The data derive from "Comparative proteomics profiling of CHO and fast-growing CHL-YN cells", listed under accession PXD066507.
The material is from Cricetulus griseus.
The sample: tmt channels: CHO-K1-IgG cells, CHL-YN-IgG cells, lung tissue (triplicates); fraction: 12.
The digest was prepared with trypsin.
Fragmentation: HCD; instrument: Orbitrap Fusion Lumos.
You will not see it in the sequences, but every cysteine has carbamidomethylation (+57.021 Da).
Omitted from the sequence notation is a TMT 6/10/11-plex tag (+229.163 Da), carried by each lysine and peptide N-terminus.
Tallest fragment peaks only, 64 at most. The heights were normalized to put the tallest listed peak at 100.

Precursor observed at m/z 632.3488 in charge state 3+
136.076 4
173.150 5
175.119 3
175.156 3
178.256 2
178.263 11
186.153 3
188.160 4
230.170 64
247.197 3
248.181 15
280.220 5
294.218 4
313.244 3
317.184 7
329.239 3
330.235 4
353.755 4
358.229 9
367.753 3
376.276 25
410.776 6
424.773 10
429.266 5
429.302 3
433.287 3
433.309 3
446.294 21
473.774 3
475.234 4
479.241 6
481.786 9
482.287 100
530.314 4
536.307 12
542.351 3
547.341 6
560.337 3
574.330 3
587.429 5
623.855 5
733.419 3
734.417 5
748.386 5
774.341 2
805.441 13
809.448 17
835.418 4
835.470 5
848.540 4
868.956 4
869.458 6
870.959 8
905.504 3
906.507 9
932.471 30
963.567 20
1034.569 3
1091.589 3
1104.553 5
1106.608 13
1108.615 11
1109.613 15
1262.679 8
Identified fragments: 230.170 intact tag | 294.218 b1 2+ | 317.184 y3 2+ | 367.753 b2 2+ | 376.276 y1 | 424.773 b3 2+ | 473.774 b4-NH3 2+ | 482.287 b4 2+ | 536.307 y2 | 574.330 b6 2+ | 587.429 b1 | 748.386 y4 | 835.418 y5 | 848.540 b3 | 932.471 y6 | 963.567 b4 | 1262.679 b7
Assignment: KFNDPSDPCK [99%]
Elemental formula: C75[13C]12H138N17[15N]3O24S
Calculated monoisotopic mass: 1894.0227 Da
Error: +1.0 ppm
Share of listed intensity explained: 52%
Bond coverage: 9 of 9
Protein: ATP-dependent RNA helicase SUPV3L1, mitochondrial (Supv3l1, G3H6T7)
Location: 410-419
Organism: Cricetulus griseus
Observed mass: 1894.025 Da
Likely interfering peptide: QATWGNK, charge 2, m/z 631.87; its peaks: 429.266 b2 | 530.314 b3 | 547.341 y3 | 733.419 y4 | 905.504 y6